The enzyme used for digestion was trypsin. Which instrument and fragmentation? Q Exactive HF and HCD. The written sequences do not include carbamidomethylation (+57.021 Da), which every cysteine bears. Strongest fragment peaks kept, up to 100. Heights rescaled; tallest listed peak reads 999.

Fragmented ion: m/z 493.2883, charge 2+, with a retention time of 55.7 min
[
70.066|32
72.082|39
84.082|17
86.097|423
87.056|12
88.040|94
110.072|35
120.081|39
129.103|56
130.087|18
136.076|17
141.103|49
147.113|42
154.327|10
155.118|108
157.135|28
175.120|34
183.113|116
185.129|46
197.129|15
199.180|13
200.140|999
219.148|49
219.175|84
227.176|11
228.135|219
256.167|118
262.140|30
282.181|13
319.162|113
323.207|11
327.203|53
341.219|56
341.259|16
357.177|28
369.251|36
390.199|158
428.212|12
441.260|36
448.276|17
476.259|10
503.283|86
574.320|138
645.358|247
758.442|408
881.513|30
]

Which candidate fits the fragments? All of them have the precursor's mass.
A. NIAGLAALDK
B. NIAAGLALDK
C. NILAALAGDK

It is C, NILAALAGDK.

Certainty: very strong, 99%
Explained peaks:
147.113  y1
262.140  y2
319.162  y3
390.199  y4
503.283  y5
574.320  y6
645.358  y7
758.442  y8
228.135  b2
341.219  b3
129.103  y1-H2O
130.087  y1-NH3
323.207  b3-H2O
87.056  a1
200.140  a2
157.135  internal LA-CO
185.129  internal LA
199.180  internal IL-CO
227.176  internal IL
256.167  internal LAA
327.203  internal AALA
357.177  internal LAGD
369.251  internal ILAA
84.082  imm K-NH3
86.097  imm L/I
88.040  imm D